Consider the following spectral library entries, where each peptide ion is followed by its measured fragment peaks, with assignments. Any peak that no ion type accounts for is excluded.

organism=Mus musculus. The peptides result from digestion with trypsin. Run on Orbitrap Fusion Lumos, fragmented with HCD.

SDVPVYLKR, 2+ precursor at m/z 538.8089
136.075; 13 imm(Y)
175.070; 6 a2
175.119; 18 y1
203.066; 22 b2
388.244; 52 y6^2
579.362; 31 y4
678.431; 12 y5
775.482; 100 y6
How sure: 0.99

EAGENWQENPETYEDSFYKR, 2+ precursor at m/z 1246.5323
159.091; 9 imm(W)
175.119; 28 y1
258.106; 8 b3
303.213; 10 y2
369.137; 8 b4-H2O
466.275; 9 y3
483.185; 8 b5-H2O
484.171; 8 b5-NH3
669.260; 18 b6-H2O
670.248; 13 b6-NH3
687.270; 8 b6
700.378; 59 y5
815.404; 17 y6
944.436; 18 y7
1107.515; 19 y8
1208.560; 25 y9
1337.599; 8 y10
1434.649; 100 y11
1531.669; 20 y12-NH3
1548.685; 37 y12
1660.722; 9 y13-NH3
1677.735; 30 y13
1788.790; 11 y14-NH3
1805.819; 8 y14
How sure: 0.99